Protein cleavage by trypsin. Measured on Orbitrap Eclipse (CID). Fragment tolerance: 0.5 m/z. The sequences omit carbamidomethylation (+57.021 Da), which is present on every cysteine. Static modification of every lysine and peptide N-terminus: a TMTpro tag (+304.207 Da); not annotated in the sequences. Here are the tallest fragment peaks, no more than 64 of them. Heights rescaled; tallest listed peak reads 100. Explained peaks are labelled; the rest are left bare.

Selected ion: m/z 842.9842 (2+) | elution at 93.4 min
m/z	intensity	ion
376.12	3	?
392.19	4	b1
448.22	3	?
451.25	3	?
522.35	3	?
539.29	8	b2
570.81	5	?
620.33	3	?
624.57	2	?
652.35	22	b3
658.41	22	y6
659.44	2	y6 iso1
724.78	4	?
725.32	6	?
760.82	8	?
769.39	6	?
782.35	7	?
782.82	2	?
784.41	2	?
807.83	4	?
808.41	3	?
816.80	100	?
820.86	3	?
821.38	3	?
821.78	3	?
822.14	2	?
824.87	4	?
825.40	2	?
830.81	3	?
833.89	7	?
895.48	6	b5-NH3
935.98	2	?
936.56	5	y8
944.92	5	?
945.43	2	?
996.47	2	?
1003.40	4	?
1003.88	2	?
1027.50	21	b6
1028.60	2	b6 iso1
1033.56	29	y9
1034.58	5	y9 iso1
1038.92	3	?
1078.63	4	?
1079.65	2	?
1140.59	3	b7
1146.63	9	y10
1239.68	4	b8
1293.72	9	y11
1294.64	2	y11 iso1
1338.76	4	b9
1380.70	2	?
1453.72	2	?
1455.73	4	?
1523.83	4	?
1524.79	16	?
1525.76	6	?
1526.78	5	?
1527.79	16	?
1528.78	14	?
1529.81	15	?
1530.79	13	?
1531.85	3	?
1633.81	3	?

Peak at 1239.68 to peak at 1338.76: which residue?
Difference 99.08, in line with valine (V) (residue mass 99.07).

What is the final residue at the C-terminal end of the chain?
It is arginine (R).

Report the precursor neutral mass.
1683.954 Da, where the mass equals 2 times (m/z − 1.00728).

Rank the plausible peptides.
SFLPYDLVVTAR (confidence 99%)